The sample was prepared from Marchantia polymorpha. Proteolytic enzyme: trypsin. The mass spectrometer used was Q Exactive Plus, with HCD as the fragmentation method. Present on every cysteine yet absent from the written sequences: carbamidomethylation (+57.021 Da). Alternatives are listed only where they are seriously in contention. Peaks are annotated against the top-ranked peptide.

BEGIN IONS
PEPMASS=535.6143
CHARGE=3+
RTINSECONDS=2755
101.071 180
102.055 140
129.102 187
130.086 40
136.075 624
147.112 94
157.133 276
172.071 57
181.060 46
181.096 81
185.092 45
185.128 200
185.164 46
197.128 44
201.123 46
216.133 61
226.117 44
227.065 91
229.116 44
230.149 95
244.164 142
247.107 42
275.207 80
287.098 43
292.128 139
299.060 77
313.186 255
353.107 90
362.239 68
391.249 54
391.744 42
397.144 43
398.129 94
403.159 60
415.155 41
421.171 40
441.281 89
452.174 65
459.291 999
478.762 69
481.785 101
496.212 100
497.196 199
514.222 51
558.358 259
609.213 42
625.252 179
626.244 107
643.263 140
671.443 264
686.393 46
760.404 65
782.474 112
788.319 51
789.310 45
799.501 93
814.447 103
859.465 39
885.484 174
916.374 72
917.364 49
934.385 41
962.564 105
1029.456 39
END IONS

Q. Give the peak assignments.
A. 459.291 y4, 136.075 immonium Y, 671.443 y6, 558.358 y5, 313.186 internal-PSK, 497.196 b5-NH3, 129.102 y1-H2O, 101.071 a1, 625.252 b6-H2O, 102.055 immonium E, 643.263 b6, 292.128 internal-YQ, 782.474 y7-NH3, 626.244 b6-NH3, 962.564 y8, 481.785 y8^2+, 496.212 b5-H2O, 230.149 y4^2+, 398.129 b4-NH3, 147.112 y1, 799.501 y7, 227.065 b2-NH3, 441.281 y4-H2O, 275.207 y2, 916.374 b8-H2O, 362.239 y3, 216.133 internal-SK, 403.159 internal-EYQ-H2O, 172.071 internal-GN, 391.249 y7-H2O^2+, 788.319 b7-H2O, 514.222 b5, 917.364 b8-NH3, 201.123 internal-VE-CO, 185.092 internal-PS, 197.128 internal-VP, 229.116 internal-VE, 287.098 internal-DGN, 397.144 b4-H2O, 391.744 y7-NH3^2+, 934.385 b8, 415.155 b4, 130.086 y1-NH3, 421.171 internal-EYQ, 1029.456 b9-H2O

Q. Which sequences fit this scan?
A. QDGNVEYQLVPSKK, 0.99

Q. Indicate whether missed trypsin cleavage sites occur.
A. Missed after K13; count 1.